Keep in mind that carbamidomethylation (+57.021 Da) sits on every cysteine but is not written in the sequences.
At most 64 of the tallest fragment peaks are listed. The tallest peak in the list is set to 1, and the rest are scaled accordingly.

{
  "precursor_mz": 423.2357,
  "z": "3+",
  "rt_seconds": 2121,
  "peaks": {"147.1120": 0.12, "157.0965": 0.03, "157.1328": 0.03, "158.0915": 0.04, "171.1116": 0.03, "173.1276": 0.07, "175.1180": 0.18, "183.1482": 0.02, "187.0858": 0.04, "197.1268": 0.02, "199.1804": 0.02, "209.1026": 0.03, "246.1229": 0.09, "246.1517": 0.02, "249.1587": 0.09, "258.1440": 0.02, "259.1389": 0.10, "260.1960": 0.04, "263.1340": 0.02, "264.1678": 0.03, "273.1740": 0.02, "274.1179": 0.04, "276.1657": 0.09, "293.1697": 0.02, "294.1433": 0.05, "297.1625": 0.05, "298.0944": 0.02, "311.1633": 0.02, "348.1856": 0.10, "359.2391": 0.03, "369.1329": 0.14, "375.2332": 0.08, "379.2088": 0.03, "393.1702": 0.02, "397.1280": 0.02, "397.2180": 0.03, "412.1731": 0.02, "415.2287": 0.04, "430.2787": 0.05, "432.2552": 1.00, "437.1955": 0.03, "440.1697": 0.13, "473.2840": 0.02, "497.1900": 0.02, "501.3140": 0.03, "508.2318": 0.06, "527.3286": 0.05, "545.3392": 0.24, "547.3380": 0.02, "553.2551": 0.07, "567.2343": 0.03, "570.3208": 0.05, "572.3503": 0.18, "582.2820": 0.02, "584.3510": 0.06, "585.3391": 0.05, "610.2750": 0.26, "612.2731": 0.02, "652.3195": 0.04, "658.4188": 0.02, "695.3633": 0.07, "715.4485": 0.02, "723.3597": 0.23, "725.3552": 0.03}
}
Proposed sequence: ACHAIGLIGVTR (confidence 0.99)
Modified residues: only the fixed ones | Calculated mass: 1266.6867 Da | Precursor neutral mass: 1266.685 Da | Residues whose order the peaks leave open: A1-H3
Matched peaks:
y1: 175.1180
y2: 276.1657
y3: 375.2332
y4: 432.2552
y5: 545.3392
y5++: 273.1740
y6: 658.4188
y7: 715.4485
b3: 369.1329
b4: 440.1697
b5: 553.2551
b6: 610.2750
b7: 723.3597
y1-NH3: 158.0915
y2-NH3: 259.1389
y4-NH3: 415.2287
y5-H2O: 527.3286
y5-H2O++: 264.1678
a4: 412.1731
a6: 582.2820
a7: 695.3633
int GV: 157.0965
int IG: 171.1116
int HA: 209.1026
int GVT: 258.1440
int CH: 298.0944
int HAIG: 379.2088

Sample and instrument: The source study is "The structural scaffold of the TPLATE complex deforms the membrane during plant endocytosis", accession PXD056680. Derived from Arabidopsis thaliana. Proteins were proteolysed with trypsin.